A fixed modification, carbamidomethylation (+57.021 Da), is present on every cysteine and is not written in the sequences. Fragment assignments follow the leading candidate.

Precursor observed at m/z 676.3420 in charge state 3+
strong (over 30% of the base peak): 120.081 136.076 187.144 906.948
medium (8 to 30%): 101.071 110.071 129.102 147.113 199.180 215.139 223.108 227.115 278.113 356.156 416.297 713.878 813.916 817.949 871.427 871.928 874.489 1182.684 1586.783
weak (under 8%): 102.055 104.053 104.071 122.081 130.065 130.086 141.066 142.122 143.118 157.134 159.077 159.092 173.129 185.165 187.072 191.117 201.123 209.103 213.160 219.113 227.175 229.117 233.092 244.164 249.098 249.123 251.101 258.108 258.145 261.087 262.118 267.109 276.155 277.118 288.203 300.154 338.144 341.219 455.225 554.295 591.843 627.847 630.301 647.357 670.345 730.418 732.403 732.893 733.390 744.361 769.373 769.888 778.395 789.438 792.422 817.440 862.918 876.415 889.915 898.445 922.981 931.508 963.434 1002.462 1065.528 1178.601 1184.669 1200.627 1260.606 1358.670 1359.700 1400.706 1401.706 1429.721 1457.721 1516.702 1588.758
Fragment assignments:
  227.115 y2
  356.156 y3
  455.225 y4
  554.295 y5
  627.847 y11++
  713.878 y13++
  778.395 y14++
  813.916 y15++
  871.427 y16++
  906.948 y17++
  215.139 b2
  209.103 y2-H2O
  338.144 y3-H2O
  219.113 y4-H2O++
  769.888 y14-NH3++
  862.918 y16-NH3++
  898.445 y17-NH3++
  187.144 a2
  670.345 parent-H2O+++
  159.077 internal-AD-CO
  187.072 internal-AD
  201.123 internal-VE-CO
  229.117 internal-VE
  249.098 internal-EH-H2O
  258.108 internal-ADA
  267.109 internal-EH
  300.154 internal-LAD
  341.219 internal-LQV
  101.071 Q immonium
  102.055 E immonium
  110.071 H immonium
  120.081 F immonium
  871.928 y16++ isotope
Sequence: TLADAEGDVFRGLQVVEHA, fairly high
Mods: none
Precursor mass error: -3.8 ppm
Backbone bonds with an ion: 10 of 18
Protein match: Methylmalonate-semialdehyde/malonate-semialdehyde dehydrogenase [acylating], mitochondrial (ALDH6A1, Q02252)
Residues: 130-148
Species: Homo sapiens
Stretches of unproven order: T1-L2, G7-D8, V9-Q14, H18-A19

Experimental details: Taxonomy: Homo sapiens. Sample details: method: Q Exactive, LC-MS/MS. Dissociation method: HCD.